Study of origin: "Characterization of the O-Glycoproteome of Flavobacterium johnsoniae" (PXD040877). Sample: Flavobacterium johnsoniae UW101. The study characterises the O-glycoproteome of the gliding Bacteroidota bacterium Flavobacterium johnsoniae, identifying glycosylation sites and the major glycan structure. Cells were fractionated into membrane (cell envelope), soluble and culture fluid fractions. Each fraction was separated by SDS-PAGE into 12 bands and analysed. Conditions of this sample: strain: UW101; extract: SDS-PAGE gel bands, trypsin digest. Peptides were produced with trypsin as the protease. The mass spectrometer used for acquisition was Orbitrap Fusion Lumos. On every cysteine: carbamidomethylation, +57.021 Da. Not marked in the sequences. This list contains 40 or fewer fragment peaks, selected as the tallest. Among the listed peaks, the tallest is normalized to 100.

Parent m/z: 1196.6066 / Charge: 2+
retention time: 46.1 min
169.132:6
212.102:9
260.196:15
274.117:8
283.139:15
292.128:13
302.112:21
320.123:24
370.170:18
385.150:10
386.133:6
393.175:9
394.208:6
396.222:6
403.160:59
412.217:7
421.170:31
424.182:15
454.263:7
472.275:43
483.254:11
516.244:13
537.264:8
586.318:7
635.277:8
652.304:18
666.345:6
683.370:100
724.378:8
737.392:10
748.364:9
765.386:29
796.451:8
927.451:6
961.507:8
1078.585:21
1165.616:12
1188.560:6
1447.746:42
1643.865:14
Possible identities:
* (ac)-NYTIGGTPVPGQSPNAIPNPDLK | 0.90
Protein match: SusC-like TonB-dependent receptor (Fjoh_1560, A5FJN2) | Protein positions: 679-701 | Protein's organism: Flavobacterium johnsoniae | Observed mass: 2391.199 Da | Order not shown by the fragments: N1-Y2, I4-T7, P8-V9, P10-Q12, P14-A16, P20-D21, L22-K23
Fragment assignments: PN internal 212.10 | y2 260.20 | PGQ internal 283.14 | a2 292.13 | b2-18 302.11 | b2 320.12 | PGQS internal 370.17 | a3 393.18 | PNAI internal 396.22 | b3-18 403.16 | b3 421.17 | PNPD internal 424.18 | y4-18 454.26 | y4 472.28 | b4-18 516.24 | PNPDL internal 537.26 | y5 586.32 | y6-17 666.35 | y6 683.37 | y14^2 724.38 | y7 796.45 | b9-18 927.45 | y10 1078.59 | y11 1165.62 | y14 1447.75 | y16 1643.87